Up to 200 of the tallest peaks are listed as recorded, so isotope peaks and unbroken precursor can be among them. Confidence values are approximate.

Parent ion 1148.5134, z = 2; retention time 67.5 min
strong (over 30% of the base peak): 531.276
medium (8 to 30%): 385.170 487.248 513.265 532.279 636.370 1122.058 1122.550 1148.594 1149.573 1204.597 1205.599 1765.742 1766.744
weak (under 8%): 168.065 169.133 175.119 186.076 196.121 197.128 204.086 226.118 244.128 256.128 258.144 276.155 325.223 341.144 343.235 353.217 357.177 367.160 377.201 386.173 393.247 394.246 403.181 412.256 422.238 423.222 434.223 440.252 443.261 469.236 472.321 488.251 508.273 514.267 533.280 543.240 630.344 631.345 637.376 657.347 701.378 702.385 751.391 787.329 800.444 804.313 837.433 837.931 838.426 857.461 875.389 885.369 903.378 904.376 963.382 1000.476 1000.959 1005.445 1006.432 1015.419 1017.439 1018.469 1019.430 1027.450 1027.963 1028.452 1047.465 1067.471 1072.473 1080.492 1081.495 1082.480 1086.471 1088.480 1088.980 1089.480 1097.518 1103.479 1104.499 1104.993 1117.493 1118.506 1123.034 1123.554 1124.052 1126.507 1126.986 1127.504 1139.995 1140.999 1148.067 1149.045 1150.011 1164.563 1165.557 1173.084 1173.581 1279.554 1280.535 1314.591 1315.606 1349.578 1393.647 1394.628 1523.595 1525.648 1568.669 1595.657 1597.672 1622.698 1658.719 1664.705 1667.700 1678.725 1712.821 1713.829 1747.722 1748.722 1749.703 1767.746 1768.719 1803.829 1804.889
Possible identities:
1. DKPVPVDVNDFC(+57.02)GVAVPGTEK, carrying an iron(III) ion in place of three protons (+52.911 Da) at an undetermined site | 90%
Observed mass: 2295.012 Da
Explained peaks: 169.133 [int PV-CO], 197.128 [int PV], 226.118 [b2-H2O], 244.128 [b2], 256.128 [int PGT], 258.144 [y2-H2O], 276.155 [y2], 325.223 [int KPV], 377.201 [y3], 385.170 [int PGTE], 386.173 [int PGTE isotope], 393.247 [int PVPV], 412.256 [a4], 422.238 [b4-H2O], 423.222 [b4-NH3], 434.223 [y4], 440.252 [b4], 513.265 [y5-H2O], 514.267 [y5-H2O isotope], 531.276 [y5], 532.279 [y5 isotope], 533.280 [y5 2nd isotope], 630.344 [y6], 631.345 [y6 isotope], 636.370 [b6], 637.376 [b6 isotope], 701.378 [y7], 702.385 [y7 isotope], 800.444 [y8], 804.313 [b7], 857.461 [y9], 885.369 [b8-H2O], 903.378 [b8], 904.376 [b8 isotope], 1000.476 [y10-NH3], 1017.439 [b9], 1082.480 [y20-NH3²⁺], 1139.995 [p-NH3²⁺], 1164.563 [y11], 1165.557 [y11 isotope], 1393.647 [y13], 1595.657 [b14], 1747.722 [b16-H2O], 1748.722 [b16-NH3], 1765.742 [b16], 1766.744 [b16 isotope], 1767.746 [b16 2nd isotope]

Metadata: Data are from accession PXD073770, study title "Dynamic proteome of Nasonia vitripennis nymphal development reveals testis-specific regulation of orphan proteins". The specimen is from Nasonia vitripennis. The proteins had been digested by trypsin. For these measurements the instrument was Q Exactive HF.